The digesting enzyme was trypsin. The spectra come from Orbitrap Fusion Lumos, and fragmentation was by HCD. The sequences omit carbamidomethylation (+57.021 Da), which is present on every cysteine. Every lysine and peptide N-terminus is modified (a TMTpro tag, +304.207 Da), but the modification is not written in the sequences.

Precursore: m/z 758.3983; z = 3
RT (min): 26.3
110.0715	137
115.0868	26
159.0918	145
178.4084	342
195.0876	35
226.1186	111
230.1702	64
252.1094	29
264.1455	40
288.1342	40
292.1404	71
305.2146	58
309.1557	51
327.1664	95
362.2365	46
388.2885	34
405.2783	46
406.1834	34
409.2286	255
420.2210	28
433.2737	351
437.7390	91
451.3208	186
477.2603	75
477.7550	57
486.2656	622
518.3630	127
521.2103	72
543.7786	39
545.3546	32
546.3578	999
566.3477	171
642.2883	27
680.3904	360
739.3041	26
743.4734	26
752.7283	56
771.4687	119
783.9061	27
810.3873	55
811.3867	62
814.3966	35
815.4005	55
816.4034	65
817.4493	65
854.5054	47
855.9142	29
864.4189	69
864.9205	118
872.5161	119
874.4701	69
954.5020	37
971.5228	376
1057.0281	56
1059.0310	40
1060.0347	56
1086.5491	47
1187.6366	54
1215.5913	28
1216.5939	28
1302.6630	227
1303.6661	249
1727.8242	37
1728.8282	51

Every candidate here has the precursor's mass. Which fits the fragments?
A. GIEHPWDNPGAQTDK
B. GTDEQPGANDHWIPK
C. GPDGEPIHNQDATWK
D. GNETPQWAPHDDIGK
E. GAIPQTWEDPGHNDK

E fits best. Ion types: b and y; matched: 3 for A, 3 for B, 3 for C, 2 for D and 21 for E.

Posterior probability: 99%
Peak annotations: 110.0715 = imm. H; 159.0918 = imm. W; 195.0876 = int GH; 226.1186 = int PQ; 252.1094 = int HN; 288.1342 = int TW; 292.1404 = int PGH; 305.2146 = cleaved tag; 309.1557 = int PQT-H2O; 327.1664 = int PQT; 362.2365 = b(1); 405.2783 = a(2); 406.1834 = int PGHN; 409.2286 = y(4) 2+; 433.2737 = b(2); 437.7390 = y(5) 2+; 451.3208 = y(1); 477.2603 = y(6)-H2O 2+; 477.7550 = y(6)-NH3 2+; 486.2656 = y(6) 2+; 518.3630 = a(3); 521.2103 = int PGHND; 543.7786 = y(7) 2+; 546.3578 = b(3); 566.3477 = y(2); 642.2883 = int PQTWE; 680.3904 = y(3); 743.4734 = a(5); 752.7283 = precursor-NH3 3+; 771.4687 = b(5); 817.4493 = y(4); 854.5054 = b(6)-H2O; 855.9142 = y(12)-NH3 2+; 864.4189 = y(12) 2+; 864.9205 = y(12) 2+ isotope; 872.5161 = b(6); 874.4701 = y(5); 954.5020 = y(6)-NH3; 971.5228 = y(6); 1086.5491 = y(7); 1187.6366 = b(8); 1215.5913 = y(8); 1216.5939 = y(8) isotope; 1302.6630 = b(9); 1303.6661 = b(9) isotope; 1727.8242 = y(12); 1728.8282 = y(12) isotope